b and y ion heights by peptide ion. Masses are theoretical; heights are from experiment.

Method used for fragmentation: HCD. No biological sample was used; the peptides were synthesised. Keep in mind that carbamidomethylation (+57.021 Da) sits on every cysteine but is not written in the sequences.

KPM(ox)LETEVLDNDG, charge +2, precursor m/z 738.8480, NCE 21
191.066	6	y2
226.155	3	b2
305.109	25	y3
373.190	2	b3
420.136	36	y4
423.207	1	b7++
472.742	15	b8++
486.274	3	b4
529.284	17	b9++
533.220	36	y5
586.797	29	b10++
632.289	10	y6
643.818	29	b11++
701.332	74	b12++
716.365	7	b6
761.331	1	y7
845.407	30	b7
862.379	2	y8
944.476	100	b8
1057.560	84	b9
1172.587	37	b10
1286.630	5	b11

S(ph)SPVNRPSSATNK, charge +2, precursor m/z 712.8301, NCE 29
147.113	14	y1
261.156	23	y2
362.203	12	y3
433.241	3	y4
487.754	4	y9++
585.815	100	y11++
629.331	75	y12++
721.303	9	b6
860.458	5	y8
974.501	8	y9
1063.457	6	b10
1073.570	6	y10
1164.505	7	b11
1278.547	5	b12

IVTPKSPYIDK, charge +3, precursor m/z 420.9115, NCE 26
147.113	18	y1
213.160	27	b2
262.140	15	y2
314.207	3	b3
318.174	9	y5++
361.690	2	y6++
375.224	8	y3
425.737	15	y7++
474.263	70	y8++
524.787	100	y9++
538.287	5	y4
574.322	17	y10++
626.387	1	b6
635.340	12	y5
722.372	17	y6
850.467	7	y7
947.520	7	y8

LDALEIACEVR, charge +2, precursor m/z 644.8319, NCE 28
175.119	8	y1
229.118	39	b2
274.187	8	y2
300.155	77	b3
403.230	6	y3
413.239	12	b4
438.716	1	y7++
495.258	4	y8++
530.776	2	y9++
542.282	22	b5
563.261	27	y4
634.298	82	y5
655.366	5	b6
726.403	2	b7
747.382	79	y6
876.424	100	y7
989.508	28	y8
1060.546	22	y9
1175.573	11	y10

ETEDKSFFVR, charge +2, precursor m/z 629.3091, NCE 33
175.119	25	y1
231.098	10	b2
274.187	7	y2
392.229	11	y6++
421.256	18	y3
449.743	12	y7++
475.167	1	b4
514.264	8	y8++
564.788	25	y9++
568.324	29	y4
603.262	1	b5
655.356	100	y5
690.294	2	b6
783.451	39	y6
898.478	40	y7
1027.521	30	y8
1128.568	2	y9

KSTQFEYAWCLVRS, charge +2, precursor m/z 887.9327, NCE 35
106.050	5	y1
159.095	9	Imm-W
216.134	22	b2
262.151	27	y2
317.182	12	b3
361.219	17	y3
445.241	7	b4
474.303	21	y4
592.309	7	b5
634.334	48	y5
651.285	4	b10++
721.352	10	b6
820.413	71	y6
835.411	6	b13++
884.415	9	b7
891.451	88	y7
955.452	6	b8
1054.514	100	y8
1141.531	4	b9
1183.556	85	y9
1330.625	78	y10
1458.683	16	y11
1559.731	12	y12
1646.763	4	y13

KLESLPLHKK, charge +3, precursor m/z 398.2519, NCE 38
147.113	18	y1
206.637	5	y3++
242.186	11	b2
275.208	61	y2
311.705	19	y5++
371.229	15	b3
412.267	100	y3
458.261	35	b4
525.351	40	y4
571.345	26	b5
622.404	71	y5
735.488	5	y6
822.520	6	y7
951.562	5	y8

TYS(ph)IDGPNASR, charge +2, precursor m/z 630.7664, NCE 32
175.119	17	y1
262.151	7	y2
265.118	23	b2
333.188	8	y3
432.117	3	b3
447.231	7	y4
544.284	23	y5
601.305	100	y6
716.332	91	y7
829.416	23	y8
996.415	15	y9

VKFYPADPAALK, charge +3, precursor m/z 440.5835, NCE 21
147.113	4	y1
228.171	8	b2
250.166	76	y5++
260.197	4	y2
307.679	12	y6++
318.181	17	b5++
331.234	6	y3
353.700	11	b6++
375.239	4	b3
391.724	25	y8++
402.271	10	y4
411.213	28	b7++
473.256	3	y9++
499.324	100	y5
538.302	23	b4
610.837	10	y11++
614.351	46	y6
685.388	16	y7
706.392	9	b6
782.441	7	y8
821.419	23	b7

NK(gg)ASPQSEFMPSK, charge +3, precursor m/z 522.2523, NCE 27
147.113	45	y1
234.145	7	y2
306.659	9	b5++
331.198	76	y3
357.188	37	b2
370.688	15	b6++
413.194	5	y7++
414.204	11	b7++
428.225	18	b3
462.238	24	y4
515.257	55	b4
525.750	40	y9++
569.266	6	y10++
609.307	56	y5
612.310	19	b5
725.853	12	y12++
738.349	30	y6
740.369	19	b6
825.381	100	y7
827.401	17	b7
953.440	9	y8
956.443	7	b8
1050.492	4	y9